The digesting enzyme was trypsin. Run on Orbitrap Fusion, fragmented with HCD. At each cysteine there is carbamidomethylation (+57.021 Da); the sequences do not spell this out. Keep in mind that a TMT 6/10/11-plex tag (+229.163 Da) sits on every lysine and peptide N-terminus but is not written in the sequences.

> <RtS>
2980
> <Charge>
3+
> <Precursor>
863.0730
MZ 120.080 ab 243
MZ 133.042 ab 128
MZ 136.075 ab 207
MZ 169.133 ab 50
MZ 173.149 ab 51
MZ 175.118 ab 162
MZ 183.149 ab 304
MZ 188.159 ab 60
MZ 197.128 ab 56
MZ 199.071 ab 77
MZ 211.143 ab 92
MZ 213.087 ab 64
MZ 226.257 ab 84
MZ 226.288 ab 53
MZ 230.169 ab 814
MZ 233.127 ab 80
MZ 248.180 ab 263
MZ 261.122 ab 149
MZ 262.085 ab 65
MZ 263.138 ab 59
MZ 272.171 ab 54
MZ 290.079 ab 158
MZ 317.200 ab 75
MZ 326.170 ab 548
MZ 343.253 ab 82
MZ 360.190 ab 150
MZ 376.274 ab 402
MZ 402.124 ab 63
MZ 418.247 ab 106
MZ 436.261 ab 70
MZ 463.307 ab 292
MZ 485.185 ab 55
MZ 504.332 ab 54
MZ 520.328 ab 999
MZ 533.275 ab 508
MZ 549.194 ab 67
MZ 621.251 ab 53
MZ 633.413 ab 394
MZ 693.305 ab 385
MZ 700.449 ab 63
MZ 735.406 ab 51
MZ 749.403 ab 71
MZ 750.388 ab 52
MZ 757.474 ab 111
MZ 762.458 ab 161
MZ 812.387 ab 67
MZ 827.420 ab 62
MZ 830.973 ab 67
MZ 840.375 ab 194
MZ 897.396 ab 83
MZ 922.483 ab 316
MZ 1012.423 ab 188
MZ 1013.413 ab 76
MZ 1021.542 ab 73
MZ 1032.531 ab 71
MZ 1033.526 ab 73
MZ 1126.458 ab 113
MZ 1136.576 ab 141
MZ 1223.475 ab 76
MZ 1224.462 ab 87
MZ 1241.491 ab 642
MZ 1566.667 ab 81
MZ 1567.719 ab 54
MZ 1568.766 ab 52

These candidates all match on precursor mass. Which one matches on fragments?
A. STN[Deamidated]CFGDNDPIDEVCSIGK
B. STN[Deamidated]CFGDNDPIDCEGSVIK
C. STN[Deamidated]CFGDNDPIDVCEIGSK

Best fit: C
The matched b and y ions number 14 for A, 13 for B and 18 for C.

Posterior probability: 0.99
Fragment matches:
120.08: immonium F
133.04: immonium C(cam)
183.15: internal-PI-CO
211.14: internal-PI
213.09: internal-DP
230.17: intact tag
262.09: internal-CE-CO
290.08: internal-CE
317.20: b1
326.17: internal-DPI
376.27: y1
402.12: internal-GDND
418.25: b2
463.31: y2
520.33: y3
533.28: b3
633.41: y4
693.31: b4
762.46: y5
840.38: b5
897.40: b6
922.48: y6
1012.42: b7
1021.54: y7
1126.46: b8
1136.58: y8
1223.48: b9-H2O
1224.46: b9-NH3
1241.49: b9
1566.67: b12